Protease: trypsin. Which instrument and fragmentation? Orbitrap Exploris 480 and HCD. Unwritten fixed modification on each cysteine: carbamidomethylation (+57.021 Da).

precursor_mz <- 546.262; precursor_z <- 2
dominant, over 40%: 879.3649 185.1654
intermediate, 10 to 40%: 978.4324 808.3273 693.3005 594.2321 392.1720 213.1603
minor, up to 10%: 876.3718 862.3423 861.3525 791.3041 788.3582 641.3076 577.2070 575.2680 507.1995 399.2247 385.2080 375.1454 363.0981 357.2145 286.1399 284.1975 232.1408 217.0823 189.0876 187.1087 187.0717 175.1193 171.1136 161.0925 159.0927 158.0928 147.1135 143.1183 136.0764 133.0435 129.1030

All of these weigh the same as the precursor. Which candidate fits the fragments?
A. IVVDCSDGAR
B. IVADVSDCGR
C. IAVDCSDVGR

B; IVADVSDCGR. How many b and y ions match? 4 for A, 12 for B and 7 for C.

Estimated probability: 99%
Peak assignments:
imm. C(cam): 133.0435
internal VA-CO: 143.1183
y1-NH3: 158.0928
internal VA: 171.1136
y1: 175.1193
a2: 185.1654
internal AD: 187.0717
internal VS: 187.1087
b2: 213.1603
y2: 232.1408
b3: 284.1975
internal VAD: 286.1399
internal SDC: 363.0981
y3-NH3: 375.1454
internal VADV: 385.2080
y3: 392.1720
b4: 399.2247
y4: 507.1995
y5-NH3: 577.2070
y5: 594.2321
y6: 693.3005
y7-NH3: 791.3041
y7: 808.3273
y8-H2O: 861.3525
y8-NH3: 862.3423
y8: 879.3649
y9: 978.4324